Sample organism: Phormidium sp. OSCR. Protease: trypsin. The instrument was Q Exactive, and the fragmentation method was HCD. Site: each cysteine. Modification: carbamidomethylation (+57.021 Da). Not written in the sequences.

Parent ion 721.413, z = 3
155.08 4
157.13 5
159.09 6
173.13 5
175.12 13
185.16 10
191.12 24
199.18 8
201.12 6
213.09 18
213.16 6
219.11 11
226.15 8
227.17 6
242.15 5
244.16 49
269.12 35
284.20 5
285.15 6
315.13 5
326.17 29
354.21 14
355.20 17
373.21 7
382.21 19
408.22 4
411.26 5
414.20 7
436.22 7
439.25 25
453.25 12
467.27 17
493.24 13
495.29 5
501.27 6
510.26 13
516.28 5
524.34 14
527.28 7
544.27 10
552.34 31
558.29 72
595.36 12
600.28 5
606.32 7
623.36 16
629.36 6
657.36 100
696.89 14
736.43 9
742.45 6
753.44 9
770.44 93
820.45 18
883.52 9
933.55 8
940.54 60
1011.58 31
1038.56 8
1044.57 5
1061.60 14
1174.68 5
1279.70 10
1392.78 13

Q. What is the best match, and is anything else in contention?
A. AFPDLLLPGNLAGIIVGQEPK
Assignment confidence: 99%

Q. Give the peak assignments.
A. 244.16 y2 +PK; 373.21 y3 +E; 501.27 y4 +Q; 558.29 y5 +G; 883.52 y8 +IIV; 940.54 y9 +G; 1011.58 y10 +A; 696.89 y14++; 753.44 y15++ +L; 219.11 b2 +AF; 544.27 b5 +PDL; 657.36 b6 +L; 770.44 b7 +L; 1038.56 b10 +PGN; 1279.70 b13 +LAG; 1392.78 b14 +I; 226.15 y2-H2O; 355.20 y3-H2O; 191.12 a2; 516.28 a5; 629.36 a6; 155.08 int. PG; 185.16 int. IV-CO; 199.18 int. LL-CO; 213.09 int. PD; 213.16 int. IV; 227.17 int. LL; 242.15 int. LAG; 269.12 int. PGN; 284.20 int. GII; 285.15 int. GNL; 315.13 int. GQE; 326.17 int. PDL; 382.21 int. LPGN; 414.20 int. VGQE; 439.25 int. PDLL; 453.25 int. PGNLA; 510.26 int. PGNLAG; 552.34 int. PDLLL

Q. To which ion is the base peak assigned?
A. Identity of m/z 657.36: b6 - the first 6 residues (AFPDLL), charge 1+.

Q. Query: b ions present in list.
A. b2, b5, b6, b7, b10, b13 and b14.